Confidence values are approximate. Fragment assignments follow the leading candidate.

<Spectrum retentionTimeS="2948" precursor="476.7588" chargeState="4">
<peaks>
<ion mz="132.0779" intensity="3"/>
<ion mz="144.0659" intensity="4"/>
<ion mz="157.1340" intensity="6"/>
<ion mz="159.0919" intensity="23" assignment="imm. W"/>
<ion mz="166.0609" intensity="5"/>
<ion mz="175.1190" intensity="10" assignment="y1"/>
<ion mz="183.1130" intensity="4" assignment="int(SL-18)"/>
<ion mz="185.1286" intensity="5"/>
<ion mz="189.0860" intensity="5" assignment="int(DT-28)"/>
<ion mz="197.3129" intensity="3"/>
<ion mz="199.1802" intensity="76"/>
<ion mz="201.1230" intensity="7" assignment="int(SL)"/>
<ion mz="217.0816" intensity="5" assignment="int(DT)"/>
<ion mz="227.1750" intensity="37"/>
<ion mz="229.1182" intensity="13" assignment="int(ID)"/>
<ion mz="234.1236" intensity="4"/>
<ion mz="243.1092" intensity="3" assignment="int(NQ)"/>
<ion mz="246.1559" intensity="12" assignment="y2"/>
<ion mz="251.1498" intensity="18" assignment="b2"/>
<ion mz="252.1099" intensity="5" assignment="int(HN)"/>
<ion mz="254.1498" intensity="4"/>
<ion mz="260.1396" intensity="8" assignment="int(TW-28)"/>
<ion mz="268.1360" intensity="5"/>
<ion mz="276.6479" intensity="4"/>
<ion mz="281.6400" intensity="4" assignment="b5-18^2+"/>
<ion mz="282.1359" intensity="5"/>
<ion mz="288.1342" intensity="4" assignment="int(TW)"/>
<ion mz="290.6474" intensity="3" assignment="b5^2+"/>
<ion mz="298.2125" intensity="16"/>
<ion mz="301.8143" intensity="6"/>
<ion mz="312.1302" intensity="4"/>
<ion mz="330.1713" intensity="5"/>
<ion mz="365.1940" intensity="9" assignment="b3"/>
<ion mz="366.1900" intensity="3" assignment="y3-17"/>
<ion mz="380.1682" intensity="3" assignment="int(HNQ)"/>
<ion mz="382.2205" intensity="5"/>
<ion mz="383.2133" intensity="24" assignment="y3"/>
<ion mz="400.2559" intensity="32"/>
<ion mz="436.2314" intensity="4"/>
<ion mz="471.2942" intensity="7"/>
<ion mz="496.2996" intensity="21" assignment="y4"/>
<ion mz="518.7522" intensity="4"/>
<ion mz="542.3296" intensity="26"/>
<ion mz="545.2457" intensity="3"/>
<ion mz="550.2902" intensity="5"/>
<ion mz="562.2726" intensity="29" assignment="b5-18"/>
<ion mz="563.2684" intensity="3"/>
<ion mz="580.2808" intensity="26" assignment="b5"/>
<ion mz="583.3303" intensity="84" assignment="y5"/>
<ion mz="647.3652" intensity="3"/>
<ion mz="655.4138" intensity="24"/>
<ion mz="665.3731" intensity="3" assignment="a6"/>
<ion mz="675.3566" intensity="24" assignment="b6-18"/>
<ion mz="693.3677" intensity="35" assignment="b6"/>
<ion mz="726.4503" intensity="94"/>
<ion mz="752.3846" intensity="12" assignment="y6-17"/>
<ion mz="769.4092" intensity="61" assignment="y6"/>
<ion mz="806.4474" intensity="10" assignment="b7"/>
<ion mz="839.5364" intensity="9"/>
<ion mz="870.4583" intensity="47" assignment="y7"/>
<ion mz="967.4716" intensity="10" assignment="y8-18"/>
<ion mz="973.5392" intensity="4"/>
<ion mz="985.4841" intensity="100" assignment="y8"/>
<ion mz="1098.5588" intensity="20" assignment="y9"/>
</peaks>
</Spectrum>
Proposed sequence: IHNQSLIIDTWSLHAR (near certain)
Calculated mass: 1903.0064 Da | Explained intensity: 61% | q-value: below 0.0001 | Neutral mass: 1903.006 Da | Residues whose order the peaks leave open: I1-H2, Q4-S5
Likely co-fragmented peptide: LLALAAPGVK (2+), giving b2 227.1750, b3 298.2125, y4 400.2559, y5 471.2942, y6 542.3296, y7 655.4138, y8 726.4503, y9 839.5364

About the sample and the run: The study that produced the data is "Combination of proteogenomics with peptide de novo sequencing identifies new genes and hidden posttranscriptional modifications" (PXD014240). Species: Sordaria macrospora. Conditions of this sample: strain: R19027 (wild type); genotype: wild type; genome: PRJNA391581; material: mycelium; time: 7 days; medium: BMM liquid medium; method: trypsin digestion, pH 8. Digest: trypsin.